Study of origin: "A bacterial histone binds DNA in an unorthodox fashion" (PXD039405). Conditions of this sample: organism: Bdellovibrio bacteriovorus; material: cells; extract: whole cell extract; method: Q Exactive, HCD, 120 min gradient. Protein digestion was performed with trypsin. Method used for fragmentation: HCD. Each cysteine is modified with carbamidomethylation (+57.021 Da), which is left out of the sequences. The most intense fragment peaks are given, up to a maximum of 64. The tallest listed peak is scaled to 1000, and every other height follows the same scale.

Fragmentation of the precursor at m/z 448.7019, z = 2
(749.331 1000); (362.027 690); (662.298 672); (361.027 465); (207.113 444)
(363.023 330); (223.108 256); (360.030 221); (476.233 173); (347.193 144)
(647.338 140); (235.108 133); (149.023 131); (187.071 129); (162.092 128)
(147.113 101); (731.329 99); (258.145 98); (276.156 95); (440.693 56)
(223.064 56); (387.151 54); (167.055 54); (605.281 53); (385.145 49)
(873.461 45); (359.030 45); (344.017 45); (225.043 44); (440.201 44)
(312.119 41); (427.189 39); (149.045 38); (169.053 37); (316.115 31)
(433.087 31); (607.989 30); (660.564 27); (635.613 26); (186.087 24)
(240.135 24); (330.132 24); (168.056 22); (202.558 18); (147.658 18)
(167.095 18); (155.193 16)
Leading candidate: FSGEEAEK
Match probability: 99%
Precursor mass error: -3.4 ppm | Cleavages seen: 7 of 7 | Precursor neutral mass: 895.389 Da
Peak labels: y1 = 147.113; y2 = 276.156; y3 = 347.193; y4 = 476.233; y5 = 605.281; y6 = 662.298; y7 = 749.331; b2 = 235.108; y2-H2O = 258.145; a2 = 207.113; int(GE) = 187.071; int(EEA-H2O) = 312.119; int(GEE) = 316.115; int(EEA) = 330.132; int(GEEA) = 387.151